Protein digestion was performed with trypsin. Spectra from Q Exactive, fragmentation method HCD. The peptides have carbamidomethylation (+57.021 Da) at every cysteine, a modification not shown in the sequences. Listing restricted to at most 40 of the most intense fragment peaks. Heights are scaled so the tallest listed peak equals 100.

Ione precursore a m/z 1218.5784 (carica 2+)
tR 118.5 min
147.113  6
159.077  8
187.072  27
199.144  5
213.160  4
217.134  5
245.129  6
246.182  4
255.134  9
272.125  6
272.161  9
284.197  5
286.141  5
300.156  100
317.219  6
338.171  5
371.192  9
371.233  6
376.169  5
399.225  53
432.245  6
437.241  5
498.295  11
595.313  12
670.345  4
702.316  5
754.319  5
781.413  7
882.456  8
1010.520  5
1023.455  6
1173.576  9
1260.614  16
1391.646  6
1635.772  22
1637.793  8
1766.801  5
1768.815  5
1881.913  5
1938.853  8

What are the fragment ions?
147.113  y1
246.182  y2
317.219  y3
432.245  y4
595.313  y5
781.413  y7
882.456  y8
1010.520  y9
1173.576  y10
1260.614  y11
1391.646  y12
1635.772  y14
1766.801  y15
1938.853  y17
187.072  b2
300.156  b3
399.225  b4
498.295  b5
670.345  b7
159.077  a2
272.161  a3
371.233  a4
199.144  internal VV
213.160  internal LV
217.134  internal PF-CO
245.129  internal PF
272.125  internal VGD
284.197  internal ALV
286.141  internal DAV
371.192  internal VVGD
376.169  internal MPF
754.319  internal PFMSYQ

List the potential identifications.
DALVVGDMPFMSYQTSVYDAVK
Est. probability: 0.99
Alternatives: nothing close

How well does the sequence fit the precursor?
With a calculated m/z of 1218.5767, the error comes to +1.4 ppm.

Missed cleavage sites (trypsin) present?
Missed sites: 0.

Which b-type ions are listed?
b2, b3, b4, b5 and b7.

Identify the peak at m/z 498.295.
What appears at m/z 498.295 is b5, namely the first 5 residues (DALVV), charge 1+.